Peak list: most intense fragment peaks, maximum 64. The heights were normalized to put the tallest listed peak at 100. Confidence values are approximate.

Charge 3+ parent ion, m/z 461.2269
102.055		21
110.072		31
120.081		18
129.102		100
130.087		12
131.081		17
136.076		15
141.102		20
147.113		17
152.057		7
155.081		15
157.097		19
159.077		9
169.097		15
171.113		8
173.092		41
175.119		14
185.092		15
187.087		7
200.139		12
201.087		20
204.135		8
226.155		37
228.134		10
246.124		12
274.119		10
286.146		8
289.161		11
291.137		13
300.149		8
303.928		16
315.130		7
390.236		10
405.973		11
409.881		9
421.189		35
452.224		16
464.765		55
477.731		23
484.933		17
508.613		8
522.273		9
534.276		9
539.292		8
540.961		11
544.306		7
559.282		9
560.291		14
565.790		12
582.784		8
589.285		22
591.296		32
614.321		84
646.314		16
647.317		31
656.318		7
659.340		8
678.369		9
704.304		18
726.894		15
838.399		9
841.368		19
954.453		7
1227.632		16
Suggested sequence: AENLLHDHYGGR (99%)
PTMs: none
Molecular formula: C59H88N20O19
Matched intensity: 31%
Cleavages seen: 9 of 11
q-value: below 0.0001
Organism: Mus musculus
Neutral mass: 1380.659 Da
Fragment annotation:
102.055		21 (imm E)
110.072		31 (imm H)
120.081		18 (?)
129.102		100 (?)
130.087		12 (?)
131.081		17 (?)
136.076		15 (imm Y)
141.102		20 (?)
147.113		17 (?)
152.057		7 (?)
155.081		15 (?)
157.097		19 (?)
159.077		9 (?)
169.097		15 (?)
171.113		8 (?)
173.092		41 (a(2))
175.119		14 (y(1))
185.092		15 (?)
187.087		7 (?)
200.139		12 (?)
201.087		20 (b(2))
204.135		8 (?)
226.155		37 (?)
228.134		10 (?)
246.124		12 (?)
274.119		10 (?)
286.146		8 (?)
289.161		11 (y(3))
291.137		13 (?)
300.149		8 (?)
303.928		16 (?)
315.130		7 (b(3))
390.236		10 (?)
405.973		11 (?)
409.881		9 (?)
421.189		35 (y(7)(2+))
452.224		16 (y(4))
464.765		55 (?)
477.731		23 (y(8)(2+))
484.933		17 (?)
508.613		8 (?)
522.273		9 (?)
534.276		9 (y(9)(2+))
539.292		8 (?)
540.961		11 (?)
544.306		7 (?)
559.282		9 (?)
560.291		14 (?)
565.790		12 (?)
582.784		8 (y(10)-NH3(2+))
589.285		22 (y(5))
591.296		32 (y(10)(2+))
614.321		84 (?)
646.314		16 (?)
647.317		31 (?)
656.318		7 (?)
659.340		8 (?)
678.369		9 (?)
704.304		18 (y(6))
726.894		15 (?)
838.399		9 (?)
841.368		19 (y(7))
954.453		7 (y(8))
1227.632		16 (?)

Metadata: The analysed material came from Mus musculus. MTBE/MeOH/NH4Cl extraction; protein pellet lysed in urea, reduced, alkylated, trypsin digested, C18 desalted; nanoLC Q Exactive HF-X, DDA, positive mode. Conditions of this sample: genotype: wild type; health: healthy. The sample was digested using trypsin. Fragmentation was carried out by HCD, with Q Exactive HF-X as the instrument.